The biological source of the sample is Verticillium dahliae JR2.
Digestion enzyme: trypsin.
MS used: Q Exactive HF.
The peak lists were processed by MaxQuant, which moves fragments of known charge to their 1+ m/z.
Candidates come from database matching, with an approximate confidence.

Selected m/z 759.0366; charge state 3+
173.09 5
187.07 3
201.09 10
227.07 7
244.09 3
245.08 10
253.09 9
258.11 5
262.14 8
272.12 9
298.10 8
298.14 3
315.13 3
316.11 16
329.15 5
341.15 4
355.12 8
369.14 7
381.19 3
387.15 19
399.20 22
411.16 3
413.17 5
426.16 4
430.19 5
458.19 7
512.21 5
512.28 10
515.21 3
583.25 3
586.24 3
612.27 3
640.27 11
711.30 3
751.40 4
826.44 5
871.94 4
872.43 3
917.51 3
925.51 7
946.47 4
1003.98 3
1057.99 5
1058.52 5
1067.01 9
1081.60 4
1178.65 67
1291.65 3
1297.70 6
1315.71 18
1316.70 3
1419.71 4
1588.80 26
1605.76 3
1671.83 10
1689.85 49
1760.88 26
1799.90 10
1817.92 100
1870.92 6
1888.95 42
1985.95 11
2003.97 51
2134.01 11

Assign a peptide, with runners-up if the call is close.
AAEDAGATSADHPGVVSNILHDK [0.99]

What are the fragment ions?
262.14 y2, 399.20 y3, 512.28 y4, 826.44 y7, 925.51 y8, 1081.60 y10, 1178.65 y11, 1315.71 y12, 751.40 y14 2+, 1588.80 y15, 1689.85 y16, 1760.88 y17, 1817.92 y18, 1888.95 y19, 2003.97 y20, 1067.01 y21 2+, 272.12 b3, 387.15 b4, 458.19 b5, 515.21 b6, 586.24 b7, 381.19 y3-H2O, 1297.70 y12-H2O, 1671.83 y16-H2O, 871.94 y17-H2O 2+, 872.43 y17-NH3 2+, 1799.90 y18-H2O, 1870.92 y19-H2O, 1985.95 y20-H2O, 369.14 b4-H2O, 430.19 a5, 173.09 AT internal, 187.07 DA internal, 201.09 AE internal, 227.07 ED-H2O internal, 244.09 DAG internal, 245.08 ED internal, 253.09 DH internal, 298.10 AED-H2O internal, 315.13 DAGA internal, 316.11 AED internal, 411.16 SADH internal

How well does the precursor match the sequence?
m/z calculated: 759.0365. Resulting error: +0.1 ppm.

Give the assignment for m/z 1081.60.
The ion y10 gives the peak at m/z 1081.60; it corresponds to the last 10 residues (GVVSNILHDK), charge 1+.

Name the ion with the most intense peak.
m/z 1817.92 is due to y18, that is, the last 18 residues (GATSADHPGVVSNILHDK), charge 1+.

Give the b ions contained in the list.
b3, b4, b5, b6 and b7.